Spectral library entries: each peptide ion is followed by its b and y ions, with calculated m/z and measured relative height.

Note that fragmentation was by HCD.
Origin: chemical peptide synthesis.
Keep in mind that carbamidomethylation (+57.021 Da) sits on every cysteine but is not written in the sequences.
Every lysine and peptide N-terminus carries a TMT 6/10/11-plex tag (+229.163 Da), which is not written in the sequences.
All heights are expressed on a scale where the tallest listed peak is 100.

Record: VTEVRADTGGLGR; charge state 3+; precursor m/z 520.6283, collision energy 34
• [175.119] 7 <y1>
• [329.239] 4 <b1>
• [402.246] 1 <y4>
• [407.753] 7 <b5^2+>
• [430.286] 3 <b2>
• [459.267] 7 <y5>
• [500.785] 32 <b7^2+>
• [501.278] 100 <y10^2+>
• [559.329] 34 <b3>
• [560.315] 27 <y6>
• [608.330] 9 <b10^2+>
• [616.323] 4 <y12^2+>
• [664.872] 5 <b11^2+>
• [675.342] 4 <y7>
• [693.383] 8 <b12^2+>
• [746.379] 5 <y8>

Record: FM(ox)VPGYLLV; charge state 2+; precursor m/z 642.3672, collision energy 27
• [118.086] 1 <y1>
• [231.170] 39 <y2>
• [344.254] 3 <y3>
• [524.274] 2 <b2>
• [623.342] 35 <b3>
• [661.392] 7 <y6>
• [777.417] 25 <b5>
• [940.480] 84 <b6>
• [1053.564] 100 <b7>
• [1166.648] 3 <b8>

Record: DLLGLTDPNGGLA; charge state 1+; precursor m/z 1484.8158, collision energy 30
• [345.197] 5 <b1>
• [458.281] 7 <b2>
• [528.278] 9 <y6>
• [571.365] 14 <b3>
• [628.387] 8 <b4>
• [643.305] 1 <y7>
• [741.471] 17 <b5>
• [842.518] 15 <b6>
• [914.458] 2 <y10>
• [957.545] 100 <b7>
• [1027.542] 1 <y11>
• [1054.598] 1 <b8>
• [1140.626] 1 <y12>
• [1168.641] 5 <b9>
• [1225.663] 3 <b10>
• [1282.684] 7 <b11>
• [1395.768] 11 <b12>

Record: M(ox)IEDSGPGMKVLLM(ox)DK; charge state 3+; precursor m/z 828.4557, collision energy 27
• [376.276] 100 <y1>
• [377.206] 18 <b1>
• [490.290] 10 <b2>
• [491.303] 10 <y2>
• [619.332] 8 <b3>
• [638.338] 12 <y3>
• [660.920] 8 <y7^2+>
• [734.359] 32 <b4>
• [751.422] 15 <y4>
• [754.951] 2 <y9^2+>
• [760.896] 20 <b10^2+>
• [803.477] 12 <y10^2+>
• [810.430] 38 <b11^2+>
• [831.988] 10 <y11^2+>
• [864.506] 12 <y5>
• [866.973] 25 <b12^2+>
• [875.504] 52 <y12^2+>
• [878.413] 8 <b6>
• [923.515] 12 <b13^2+>
• [933.017] 8 <y13^2+>
• [963.575] 10 <y6>
• [997.539] 12 <y14^2+>
• [1054.081] 12 <y15^2+>
• [1054.546] 38 <b15^2+>